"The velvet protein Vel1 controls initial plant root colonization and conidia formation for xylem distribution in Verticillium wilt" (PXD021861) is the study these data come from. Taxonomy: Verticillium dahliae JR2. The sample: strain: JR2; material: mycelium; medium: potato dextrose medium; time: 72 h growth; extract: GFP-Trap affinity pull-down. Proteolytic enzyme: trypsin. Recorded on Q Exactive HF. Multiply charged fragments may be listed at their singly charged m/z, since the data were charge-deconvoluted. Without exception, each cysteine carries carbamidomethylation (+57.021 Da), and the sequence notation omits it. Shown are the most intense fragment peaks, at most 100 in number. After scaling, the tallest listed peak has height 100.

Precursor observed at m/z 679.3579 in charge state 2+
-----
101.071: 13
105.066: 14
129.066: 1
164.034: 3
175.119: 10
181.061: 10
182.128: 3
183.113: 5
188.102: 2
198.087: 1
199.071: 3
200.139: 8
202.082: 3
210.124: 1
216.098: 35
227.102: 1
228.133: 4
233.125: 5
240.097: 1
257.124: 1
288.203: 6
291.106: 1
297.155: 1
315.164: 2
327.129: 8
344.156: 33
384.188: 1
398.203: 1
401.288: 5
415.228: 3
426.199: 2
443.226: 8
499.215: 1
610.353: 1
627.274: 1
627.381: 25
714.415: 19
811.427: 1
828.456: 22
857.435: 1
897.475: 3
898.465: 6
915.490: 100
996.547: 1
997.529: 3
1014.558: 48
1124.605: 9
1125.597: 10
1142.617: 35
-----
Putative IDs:
1. SQQVSNSPEIIR - very strong
Modified residues: none
Chemical formula: C56H96N18O21
Calculated mass: 1356.6997 Da
Error: +1.1 ppm
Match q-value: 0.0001
Fragment ions: 915.490 (y8) | 1014.558 (y9) | 1142.617 (y10) | 216.098 (b2) | 344.156 (b3) | 627.381 (y5) | 828.456 (y7) | 714.415 (y6) | 101.071 (Imm-Q) | 175.119 (y1) | 1125.597 (y10-NH3) | 1124.605 (y10-H2O) | 200.139 (internal-QV-CO) | 327.129 (b3-NH3) | 443.226 (b4) | 288.203 (y2) | 898.465 (y8-NH3) | 401.288 (y3) | 228.133 (internal-QV) | 199.071 (b2-NH3) | 202.082 (internal-SN) | 415.228 (a4) | 997.529 (y9-NH3) | 897.475 (y8-H2O) | 188.102 (a2) | 315.164 (internal-QVS) | 426.199 (b4-NH3) | 257.124 (internal-QQ) | 627.274 (b6-NH3) | 996.547 (y9-H2O) | 610.353 (y5-NH3) | 198.087 (b2-H2O) | 297.155 (internal-QVS-H2O) | 811.427 (y7-NH3) | 227.102 (internal-PE)